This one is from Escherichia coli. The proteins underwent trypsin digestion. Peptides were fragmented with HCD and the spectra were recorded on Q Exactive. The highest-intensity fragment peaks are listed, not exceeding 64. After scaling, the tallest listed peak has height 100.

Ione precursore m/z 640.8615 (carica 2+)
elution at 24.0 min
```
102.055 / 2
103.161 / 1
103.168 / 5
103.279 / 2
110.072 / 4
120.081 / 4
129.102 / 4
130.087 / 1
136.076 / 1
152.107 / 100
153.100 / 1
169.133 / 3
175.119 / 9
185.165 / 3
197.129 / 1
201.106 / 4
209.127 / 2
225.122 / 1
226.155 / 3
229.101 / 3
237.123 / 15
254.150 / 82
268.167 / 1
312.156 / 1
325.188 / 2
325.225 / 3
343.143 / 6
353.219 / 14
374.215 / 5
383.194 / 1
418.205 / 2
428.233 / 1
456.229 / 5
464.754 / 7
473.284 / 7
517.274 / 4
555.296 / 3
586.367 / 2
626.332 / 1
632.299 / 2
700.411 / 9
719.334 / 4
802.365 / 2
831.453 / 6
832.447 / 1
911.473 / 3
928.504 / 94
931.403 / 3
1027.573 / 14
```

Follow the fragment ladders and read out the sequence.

The precursor is at m/z 640.8615, its charge is 2+, and its neutral mass is 1279.708 Da.

From the C-terminus, the y series, with water plus one proton (19.018) as its origin:
y1 175.119: +156.101 = R
y3 374.215: +199.096 = a gap consistent with A + Q
y4 473.284: +99.069 = V
y5 586.367: +113.083 = L/I
y6 700.411: +114.044 = N
y7 831.453: +131.042 = M
y8 928.504: +97.051 = P
y9 1027.573: +99.069 = V
Remaining mass between the last y ion and MH+: 253.14 = a gap consistent with P + R

b series (read from the N-terminus; start 1.007, a proton):
b2 254.150: +253.143 = a gap consistent with P + R
b3 353.219: +99.069 = V

Partial sequence: (253.143 Da)VPMNLV(199.096 Da)R. Read L as L or I.

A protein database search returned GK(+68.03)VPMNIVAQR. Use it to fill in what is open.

The gap of 253.143 is GK(+68.03), calculated 253.143.
The gap of 199.096 is AQ, calculated 199.096.
The whole peptide comes to 1279.707 Da, against 1279.708 measured.

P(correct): 0.99
Fragment ions:
y8	928.504
b2	254.150
b2-NH3	237.123
b3	353.219
y9	1027.573
y1	175.119
y6	700.411
y4	473.284
y8++	464.754
y7	831.453
internal PMN	343.143
y3	374.215
internal PMNI	456.229
internal PM-CO	201.106
a3	325.225
internal PMNIV	555.296
internal PM	229.101
y8-NH3	911.473
internal VP-CO	169.133
a2	226.155
y5	586.367
internal VP	197.129
internal PMNIVA	626.332